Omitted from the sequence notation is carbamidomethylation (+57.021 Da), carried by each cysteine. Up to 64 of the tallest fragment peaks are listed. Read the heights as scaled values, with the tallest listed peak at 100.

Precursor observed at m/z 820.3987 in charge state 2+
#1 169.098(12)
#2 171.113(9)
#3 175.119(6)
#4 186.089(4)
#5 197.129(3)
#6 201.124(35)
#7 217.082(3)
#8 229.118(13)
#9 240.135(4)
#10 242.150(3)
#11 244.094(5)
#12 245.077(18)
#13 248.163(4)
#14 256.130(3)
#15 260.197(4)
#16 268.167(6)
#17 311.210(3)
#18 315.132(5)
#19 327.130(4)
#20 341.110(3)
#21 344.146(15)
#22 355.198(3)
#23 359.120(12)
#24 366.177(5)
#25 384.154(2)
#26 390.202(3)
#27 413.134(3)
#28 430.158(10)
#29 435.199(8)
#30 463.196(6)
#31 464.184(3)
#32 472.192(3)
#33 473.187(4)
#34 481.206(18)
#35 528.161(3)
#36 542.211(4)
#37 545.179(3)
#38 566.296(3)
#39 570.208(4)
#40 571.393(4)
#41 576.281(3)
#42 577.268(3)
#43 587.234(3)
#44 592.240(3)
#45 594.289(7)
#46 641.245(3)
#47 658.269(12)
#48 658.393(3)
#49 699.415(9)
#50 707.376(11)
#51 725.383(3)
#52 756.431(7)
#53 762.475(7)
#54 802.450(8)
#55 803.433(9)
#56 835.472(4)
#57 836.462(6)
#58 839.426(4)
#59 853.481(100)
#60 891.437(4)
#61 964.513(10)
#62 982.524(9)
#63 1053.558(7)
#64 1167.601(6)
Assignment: DIDENAEPGPNDIIK
Confidence: secure, 99%
Formula: C69H110N18O28
Calculated mass: 1638.7737 Da
Mass error: +5.6 ppm
Matched intensity: 67%
Backbone bonds with an ion: 8 of 14
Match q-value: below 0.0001
Source protein: K Homology domain-containing protein (A0A8R2QUL6)
Protein's organism: Bombyx mori
Neutral mass: 1638.783 Da
Fragment annotation: {"186.089": "internal NA", "201.124": "a2", "217.082": "internal DE-CO", "229.118": "b2", "244.094": "internal EN", "245.077": "internal DE", "260.197": "y2", "315.132": "internal ENA", "327.130": "internal PND", "341.110": "internal DEN-H2O", "344.146": "b3", "359.120": "internal DEN", "366.177": "internal PGPN", "384.154": "internal GPND", "430.158": "internal DENA", "473.187": "b4", "481.206": "internal PGPND", "570.208": "b5-NH3", "587.234": "b5", "594.289": "internal PGPNDI", "641.245": "b6-NH3", "658.269": "b6", "756.431": "y7", "835.472": "y8-H2O", "836.462": "y8-NH3", "853.481": "y8", "964.513": "y9-H2O", "982.524": "y9", "1053.558": "y10", "1167.601": "y11"}

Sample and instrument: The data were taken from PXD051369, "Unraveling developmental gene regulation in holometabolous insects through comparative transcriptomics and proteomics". Source species: Bombyx mori. Experimental condition: material: whole animal; time: pupa, day 3 post-pupation; stage: pupa. The protease here was trypsin. Instrument and fragmentation method: Orbitrap Exploris 480, HCD.